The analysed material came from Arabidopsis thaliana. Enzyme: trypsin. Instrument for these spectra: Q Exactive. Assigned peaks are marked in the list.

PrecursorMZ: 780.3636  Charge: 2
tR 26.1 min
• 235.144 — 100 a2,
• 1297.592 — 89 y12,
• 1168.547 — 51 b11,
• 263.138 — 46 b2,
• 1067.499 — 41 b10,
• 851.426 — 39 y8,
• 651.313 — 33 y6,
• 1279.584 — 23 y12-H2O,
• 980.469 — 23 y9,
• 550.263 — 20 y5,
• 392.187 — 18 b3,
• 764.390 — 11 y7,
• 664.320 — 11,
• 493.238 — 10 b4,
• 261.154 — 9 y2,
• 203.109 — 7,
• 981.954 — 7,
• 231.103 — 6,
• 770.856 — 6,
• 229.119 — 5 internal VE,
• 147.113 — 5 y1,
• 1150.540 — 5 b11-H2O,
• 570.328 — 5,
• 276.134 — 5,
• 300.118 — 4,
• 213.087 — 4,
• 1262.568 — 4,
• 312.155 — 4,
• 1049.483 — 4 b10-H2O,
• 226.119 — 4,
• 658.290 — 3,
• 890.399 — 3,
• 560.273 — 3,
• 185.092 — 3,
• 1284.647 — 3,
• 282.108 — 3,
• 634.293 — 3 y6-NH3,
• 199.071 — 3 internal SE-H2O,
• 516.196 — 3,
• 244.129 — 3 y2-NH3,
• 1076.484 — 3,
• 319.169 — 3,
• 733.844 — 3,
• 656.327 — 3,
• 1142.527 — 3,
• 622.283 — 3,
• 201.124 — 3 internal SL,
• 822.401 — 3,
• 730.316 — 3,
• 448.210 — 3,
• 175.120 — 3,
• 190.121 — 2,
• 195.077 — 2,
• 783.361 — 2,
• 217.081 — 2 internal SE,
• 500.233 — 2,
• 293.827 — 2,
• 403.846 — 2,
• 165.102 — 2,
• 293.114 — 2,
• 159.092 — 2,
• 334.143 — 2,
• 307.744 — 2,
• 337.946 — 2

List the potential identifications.
- YVETSESLTGTMNK (prob. 99%)

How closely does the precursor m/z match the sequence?
Calculated m/z 780.3665 implies an error of -3.7 ppm.

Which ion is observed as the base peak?
The signal at m/z 235.144 is annotated a2: the first 2 residues (YV), charge 1+, minus CO.

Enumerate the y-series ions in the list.
y1, y2, y5, y6, y7, y8, y9 and y12.